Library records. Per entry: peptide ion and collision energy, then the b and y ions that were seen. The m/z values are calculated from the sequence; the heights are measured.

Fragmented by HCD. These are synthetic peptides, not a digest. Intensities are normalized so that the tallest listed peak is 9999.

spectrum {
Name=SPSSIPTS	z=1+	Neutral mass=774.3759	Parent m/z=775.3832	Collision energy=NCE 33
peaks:
[185.092,2273] = b2
[207.098,1061] = y2
[272.124,1666] = b3
[304.150,9999] = y3
[359.156,6664] = b4
[417.234,757] = y4
[472.240,3181] = b5
}

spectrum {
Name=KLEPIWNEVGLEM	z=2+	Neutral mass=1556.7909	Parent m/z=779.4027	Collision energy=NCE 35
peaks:
[150.058,9999] = y1
[242.186,1818] = b2
[279.101,4543] = y2
[371.229,7728] = b3
[392.185,682] = y3
[449.206,682] = y4
[505.769,2271] = b8++
[548.275,682] = y5
[581.366,3864] = b5
[583.814,1818] = b10++
[767.445,2953] = b6
[881.488,2271] = b7
[1010.531,3407] = b8
[1109.599,2953] = b9
[1166.620,5682] = b10
[1279.704,2271] = b11
}

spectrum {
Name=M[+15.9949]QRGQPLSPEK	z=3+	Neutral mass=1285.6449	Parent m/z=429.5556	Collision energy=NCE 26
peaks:
[147.113,1700] = y1
[216.605,200] = b3++
[230.624,500] = y4++
[245.116,400] = b4++
[276.101,200] = b2
[276.155,300] = y2
[309.145,5698] = b5++
[335.692,9198] = y6++
[357.671,1400] = b6++
[373.208,3000] = y3
[414.213,1000] = b7++
[457.729,800] = b8++
[460.240,7001] = y4
[489.224,1300] = b4
[506.283,1600] = y9++
[570.312,900] = y10++
[573.324,1800] = y5
[617.282,5097] = b5
[670.377,9999] = y6
[827.419,300] = b7
[914.451,300] = b8
}

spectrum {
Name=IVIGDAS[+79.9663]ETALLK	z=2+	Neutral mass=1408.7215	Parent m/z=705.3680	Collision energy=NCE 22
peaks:
[147.113,1000] = y1
[213.160,4299] = b2
[260.197,900] = y2
[326.244,900] = b3
[383.265,300] = b4
[498.292,400] = b5
[599.292,9999] = y11++
[648.826,1200] = y12++
[841.407,500] = y7
[912.444,700] = y8
[1027.471,600] = y9
[1084.492,3200] = y10
[1197.576,3300] = y11
[1263.623,700] = b12
}

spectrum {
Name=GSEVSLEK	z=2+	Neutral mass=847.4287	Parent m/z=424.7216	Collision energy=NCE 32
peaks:
[145.061,4099] = b2
[147.113,4499] = y1
[238.639,200] = y4++
[274.103,1200] = b3
[276.155,4599] = y2
[389.239,2500] = y3
[476.271,9999] = y4
[575.340,8900] = y5
[704.383,4899] = y6
}

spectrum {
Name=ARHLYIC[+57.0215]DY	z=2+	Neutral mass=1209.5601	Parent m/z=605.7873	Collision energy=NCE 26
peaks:
[182.081,1400] = y1
[228.146,700] = b2
[297.108,2400] = y2
[321.180,1000] = b5++
[365.204,800] = b3
[377.722,1200] = b6++
[457.139,6801] = y3
[457.737,3000] = b7++
[478.288,3899] = b4
[515.250,8998] = b8++
[570.223,1400] = y4
[641.352,6699] = b5
[733.286,1000] = y5
[754.436,9999] = b6
[846.370,200] = y6
[914.466,2500] = b7
[983.429,600] = y7
[1029.493,2300] = b8
}

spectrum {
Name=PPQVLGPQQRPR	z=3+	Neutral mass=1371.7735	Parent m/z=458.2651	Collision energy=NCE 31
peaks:
[175.119,300] = y1
[195.113,300] = b2
[272.172,500] = y2
[323.171,400] = b3
[391.225,400] = y6++
[419.736,1999] = y7++
[422.240,400] = b4
[476.278,3300] = y8++
[525.812,5497] = y9++
[535.324,200] = b5
[551.312,100] = b10++
[589.841,5297] = y10++
[592.345,400] = b6
[638.368,9999] = y11++
[781.443,100] = y6
[838.464,300] = y7
[951.548,200] = y8
[1050.617,100] = y9
}

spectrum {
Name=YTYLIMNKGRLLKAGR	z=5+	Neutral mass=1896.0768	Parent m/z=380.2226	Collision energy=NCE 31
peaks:
[175.119,2400] = y1
[232.140,800] = y2
[265.118,1899] = b2
[303.178,2300] = y3
[333.558,300] = y9+++
[371.572,1400] = y10+++
[407.275,100] = y7++
[415.252,3100] = y11+++
[428.182,700] = b3
[431.272,1400] = y4
[435.785,4399] = y8++
[452.947,2300] = y12+++
[490.641,1500] = y13+++
[499.833,3999] = y9++
[541.266,300] = b4
[544.357,500] = y5
[544.996,200] = y14+++
[556.854,8398] = y10++
[622.374,9999] = y11++
[678.916,3000] = y12++
[735.458,300] = y13++
}

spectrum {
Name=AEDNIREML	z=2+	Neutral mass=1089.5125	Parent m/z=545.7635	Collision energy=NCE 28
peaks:
[132.102,2800] = y1
[201.087,3798] = b2
[263.142,600] = y2
[316.114,500] = b3
[414.696,900] = b7++
[430.157,500] = b4
[480.216,500] = b8++
[548.286,2800] = y4
[661.370,1500] = y5
[699.342,500] = b6
[775.413,2500] = y6
[828.385,1800] = b7
[890.440,9999] = y7
[959.425,2400] = b8
[1019.483,700] = y8
}

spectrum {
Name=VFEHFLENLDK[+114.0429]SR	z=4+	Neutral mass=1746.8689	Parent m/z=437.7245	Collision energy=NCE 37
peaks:
[175.119,2199] = y1
[247.144,400] = b2
[252.648,100] = y3++
[262.151,5698] = y2
[366.704,300] = y5++
[376.187,100] = b3
[488.246,300] = y7++
[504.289,6699] = y3
[513.246,900] = b4
[619.316,9999] = y4
[660.314,1100] = b5
[732.400,1999] = y5
[773.398,800] = b6
[846.443,800] = y6
[902.441,700] = b7
[975.485,400] = y7
[1016.484,200] = b8
[1088.569,200] = y8
[1235.638,100] = y9
}

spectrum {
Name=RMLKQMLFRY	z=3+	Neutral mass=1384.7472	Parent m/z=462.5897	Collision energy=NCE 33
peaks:
[182.081,5200] = y1
[201.120,1400] = b3++
[243.129,800] = y3++
[288.149,2600] = b2
[329.197,2199] = b5++
[338.182,1300] = y2
[394.717,1000] = b6++
[401.233,6201] = b3
[485.251,6098] = y3
[529.328,8798] = b4
[598.335,9999] = y4
[657.386,700] = b5
[729.375,9301] = y5
[857.434,2600] = y6
}

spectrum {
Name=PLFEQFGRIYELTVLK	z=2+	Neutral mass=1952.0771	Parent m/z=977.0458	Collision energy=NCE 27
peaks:
[147.113,2727] = y1
[211.144,2121] = b2
[260.197,6059] = y2
[358.213,1212] = b3
[359.265,2727] = y3
[460.313,2121] = y4
[573.397,2121] = y5
[690.851,4545] = b11++
[702.440,1515] = y6
[747.393,7880] = b12++
[797.917,9999] = b13++
[847.451,1817] = b14++
[903.993,1817] = b15++
[975.505,1817] = b8
[1251.652,1817] = b10
[1380.695,3332] = b11
[1493.779,1817] = b12
[1594.826,2727] = b13
[1693.895,5151] = b14
}

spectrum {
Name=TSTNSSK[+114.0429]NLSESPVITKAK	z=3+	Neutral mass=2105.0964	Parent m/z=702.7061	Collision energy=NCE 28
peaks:
[147.113,600] = y1
[189.087,3798] = b2
[218.150,900] = y2
[290.135,300] = b3
[346.245,800] = y3
[378.753,4699] = y7++
[404.178,500] = b4
[422.269,2500] = y8++
[447.293,2400] = y4
[467.715,300] = b8++
[486.790,400] = y9++
[491.210,600] = b5
[524.257,700] = b9++
[530.306,800] = y10++
[560.377,2900] = y5
[567.773,600] = b10++
[586.848,500] = y11++
[632.294,500] = b11++
[643.869,700] = y12++
[659.445,1100] = y6
[675.810,600] = b12++
[756.498,9999] = y7
[764.938,800] = y13++
[808.454,2600] = y14++
[843.530,5297] = y8
[851.970,3899] = y15++
[908.992,3999] = y16++
[934.422,1000] = b8
[959.516,7001] = y17++
[972.572,3701] = y9
[1003.032,1100] = y18++
[1047.506,1100] = b9
[1059.604,6000] = y10
[1172.688,600] = y11
[1263.581,400] = b11
[1286.731,700] = y12
[1350.613,300] = b12
}